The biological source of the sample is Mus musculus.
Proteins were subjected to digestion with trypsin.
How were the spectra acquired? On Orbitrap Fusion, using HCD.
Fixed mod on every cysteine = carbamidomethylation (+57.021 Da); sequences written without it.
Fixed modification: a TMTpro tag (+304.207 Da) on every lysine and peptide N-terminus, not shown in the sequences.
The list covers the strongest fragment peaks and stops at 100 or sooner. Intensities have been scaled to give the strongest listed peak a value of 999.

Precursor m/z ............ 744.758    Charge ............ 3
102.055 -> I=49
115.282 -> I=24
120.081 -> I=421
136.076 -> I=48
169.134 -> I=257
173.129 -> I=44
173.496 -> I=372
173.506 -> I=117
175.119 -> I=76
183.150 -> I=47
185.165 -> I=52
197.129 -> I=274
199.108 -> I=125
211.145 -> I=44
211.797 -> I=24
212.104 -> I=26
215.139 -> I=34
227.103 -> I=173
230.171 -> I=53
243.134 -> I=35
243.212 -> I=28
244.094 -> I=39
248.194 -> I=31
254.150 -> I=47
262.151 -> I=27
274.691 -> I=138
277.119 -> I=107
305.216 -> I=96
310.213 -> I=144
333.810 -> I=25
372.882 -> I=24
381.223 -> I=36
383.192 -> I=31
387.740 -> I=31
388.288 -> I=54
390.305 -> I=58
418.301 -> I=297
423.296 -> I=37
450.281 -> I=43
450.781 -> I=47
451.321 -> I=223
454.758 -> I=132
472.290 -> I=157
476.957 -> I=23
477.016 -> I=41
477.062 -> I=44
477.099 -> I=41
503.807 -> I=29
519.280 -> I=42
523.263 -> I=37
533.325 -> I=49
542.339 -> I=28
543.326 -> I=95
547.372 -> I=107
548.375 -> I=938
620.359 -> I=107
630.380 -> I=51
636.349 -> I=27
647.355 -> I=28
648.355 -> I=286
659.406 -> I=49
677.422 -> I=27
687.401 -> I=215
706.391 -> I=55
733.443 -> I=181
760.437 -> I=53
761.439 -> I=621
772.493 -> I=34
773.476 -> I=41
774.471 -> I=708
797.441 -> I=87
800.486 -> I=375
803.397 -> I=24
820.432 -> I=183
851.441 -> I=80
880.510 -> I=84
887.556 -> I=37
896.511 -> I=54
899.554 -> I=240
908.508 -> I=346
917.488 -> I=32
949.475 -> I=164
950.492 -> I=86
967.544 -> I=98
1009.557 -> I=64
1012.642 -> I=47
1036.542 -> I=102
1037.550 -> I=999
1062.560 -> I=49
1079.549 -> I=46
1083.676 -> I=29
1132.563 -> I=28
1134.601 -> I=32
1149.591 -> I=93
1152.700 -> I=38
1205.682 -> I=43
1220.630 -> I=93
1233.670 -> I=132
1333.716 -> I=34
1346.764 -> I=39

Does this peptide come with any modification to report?
Yes (deamidation on N3).

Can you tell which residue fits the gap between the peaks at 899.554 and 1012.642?
Observed difference: 113.088. Matching residue: leucine or isoleucine (L/I). Residue mass: 113.084.

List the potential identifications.
LPN[+0.9840]GLVIASLENYAPLSR (0.98)

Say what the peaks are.
- b5, 800.486
- b1, 418.301
- b6, 899.554
- b4, 687.401
- y7, 820.432
- y8, 949.475
- y4, 472.290
- intact tag, 305.216
- y5, 543.326
- y11, 1220.630
- y10, 1149.591
- y1, 175.119
- a1, 390.305
- y6, 706.391
- b3, 630.380
- y9, 1062.560
- immonium E, 102.055
- a4, 659.406
- immonium Y, 136.076
- b7, 1012.642
- b9-H2O, 1152.700
- y12, 1333.716
- a5, 772.493
- int(PN[+0.9840]GL), 383.192
- b8, 1083.676
- y10-NH3, 1132.563
- y2, 262.151